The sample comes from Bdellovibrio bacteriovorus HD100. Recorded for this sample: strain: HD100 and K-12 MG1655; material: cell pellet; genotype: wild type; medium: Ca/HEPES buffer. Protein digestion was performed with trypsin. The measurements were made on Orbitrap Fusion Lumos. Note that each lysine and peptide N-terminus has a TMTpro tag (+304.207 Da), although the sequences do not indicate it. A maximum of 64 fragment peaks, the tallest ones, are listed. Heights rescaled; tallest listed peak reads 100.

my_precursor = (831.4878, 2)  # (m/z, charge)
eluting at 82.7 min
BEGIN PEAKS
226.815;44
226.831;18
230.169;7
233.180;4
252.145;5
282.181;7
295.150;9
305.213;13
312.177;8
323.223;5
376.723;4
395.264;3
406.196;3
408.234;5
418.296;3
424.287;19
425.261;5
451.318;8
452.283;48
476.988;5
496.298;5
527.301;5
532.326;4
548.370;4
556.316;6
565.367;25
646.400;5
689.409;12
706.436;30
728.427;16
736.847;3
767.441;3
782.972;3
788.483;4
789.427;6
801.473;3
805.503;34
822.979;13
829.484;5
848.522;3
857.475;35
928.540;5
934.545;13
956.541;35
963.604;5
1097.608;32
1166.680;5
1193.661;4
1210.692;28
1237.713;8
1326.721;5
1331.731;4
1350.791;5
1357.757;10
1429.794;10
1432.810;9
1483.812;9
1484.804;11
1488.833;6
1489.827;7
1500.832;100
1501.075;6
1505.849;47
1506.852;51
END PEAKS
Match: FIYEVPLALHR
Certainty: 99%
Also possible: none
Mods: only the fixed ones
Elemental formula: C74[13C]7H125N17[15N]2O18
Calculated monoisotopic mass: 1660.9626 Da
Precursor error: -0.9 ppm
Matched intensity: 50%
Cleavages seen: 8 of 10
Measured neutral mass: 1660.961 Da
Ion assignments:
282.18,int(PLA)
295.15,y_2-NH3
305.21,tag ion
312.18,y_2
395.26,int(PLAL)
406.20,int(IYE)
408.23,y_3-NH3
424.29,a_1
425.26,y_3
452.28,b_1
496.30,y_4
532.33,int(PLALH)
565.37,b_2
689.41,y_6-NH3
706.44,y_6
728.43,b_3
788.48,y_7-NH3
805.50,y_7
822.98,precursor-NH3++
857.48,b_4
928.54,a_5
934.55,y_8
956.54,b_5
1097.61,y_9
1166.68,b_7
1193.66,y_10-NH3
1210.69,y_10
1237.71,b_8
1350.79,b_9